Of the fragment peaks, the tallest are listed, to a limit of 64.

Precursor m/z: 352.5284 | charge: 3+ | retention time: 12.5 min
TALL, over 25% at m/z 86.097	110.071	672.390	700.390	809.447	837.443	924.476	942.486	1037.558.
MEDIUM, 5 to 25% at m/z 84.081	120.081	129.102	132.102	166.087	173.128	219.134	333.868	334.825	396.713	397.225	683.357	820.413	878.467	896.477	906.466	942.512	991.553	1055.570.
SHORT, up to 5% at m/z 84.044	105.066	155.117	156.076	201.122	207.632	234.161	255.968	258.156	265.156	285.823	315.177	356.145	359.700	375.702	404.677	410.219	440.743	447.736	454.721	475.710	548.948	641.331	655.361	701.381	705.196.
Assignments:
84.04 → immonium Q-NH3
86.10 → immonium L/I
110.07 → immonium H
132.10 → y1
201.12 → y2-H2O
207.63 → b3 2+
219.13 → y2
258.16 → b2
315.18 → b5 2+
410.22 → b7-H2O 2+
672.39 → a6
683.36 → b6-NH3
700.39 → b6
809.45 → a7
820.41 → b7-NH3
837.44 → b7
896.48 → a8
906.47 → b8-H2O
924.48 → b8
1055.57 → precursor
ID: RTRQSAHSL
Probability correct: 99%
Modifications: none
Chemical formula: C42H74N18O14
Backbone bonds with an ion: 6 of 8
Residues the ladder does not order: R1-T2, Q4-S5

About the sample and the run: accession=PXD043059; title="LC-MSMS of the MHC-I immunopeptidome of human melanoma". The sample was obtained from Homo sapiens. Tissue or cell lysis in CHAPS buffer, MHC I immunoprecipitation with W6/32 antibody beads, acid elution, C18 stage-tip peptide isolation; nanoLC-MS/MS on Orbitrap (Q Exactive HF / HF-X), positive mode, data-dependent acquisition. Sample details: extract: MHC class I immunoprecipitated peptides. No protease was added before measurement.